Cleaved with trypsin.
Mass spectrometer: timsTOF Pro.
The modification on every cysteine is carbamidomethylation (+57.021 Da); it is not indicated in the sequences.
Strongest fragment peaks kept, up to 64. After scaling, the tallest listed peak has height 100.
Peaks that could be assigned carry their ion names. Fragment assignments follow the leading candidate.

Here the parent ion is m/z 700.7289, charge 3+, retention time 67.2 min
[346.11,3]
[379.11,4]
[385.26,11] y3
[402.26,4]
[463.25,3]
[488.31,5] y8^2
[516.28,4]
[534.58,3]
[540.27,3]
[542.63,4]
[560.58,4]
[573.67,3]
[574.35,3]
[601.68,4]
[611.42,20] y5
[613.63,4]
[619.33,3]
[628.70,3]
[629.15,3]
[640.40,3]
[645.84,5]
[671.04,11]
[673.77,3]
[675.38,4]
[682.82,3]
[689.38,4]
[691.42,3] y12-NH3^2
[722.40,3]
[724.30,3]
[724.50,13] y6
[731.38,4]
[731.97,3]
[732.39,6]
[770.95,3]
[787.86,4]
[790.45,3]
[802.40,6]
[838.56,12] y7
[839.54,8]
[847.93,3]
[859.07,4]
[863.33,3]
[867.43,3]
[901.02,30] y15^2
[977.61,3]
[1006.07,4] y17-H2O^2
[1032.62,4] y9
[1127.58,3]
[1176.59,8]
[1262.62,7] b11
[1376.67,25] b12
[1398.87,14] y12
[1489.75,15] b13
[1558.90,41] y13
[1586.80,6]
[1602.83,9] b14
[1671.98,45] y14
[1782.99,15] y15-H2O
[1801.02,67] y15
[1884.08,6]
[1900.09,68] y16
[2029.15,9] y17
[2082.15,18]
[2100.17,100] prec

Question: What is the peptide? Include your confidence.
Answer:
- AEVELCRPLGHNILIPIR [99%]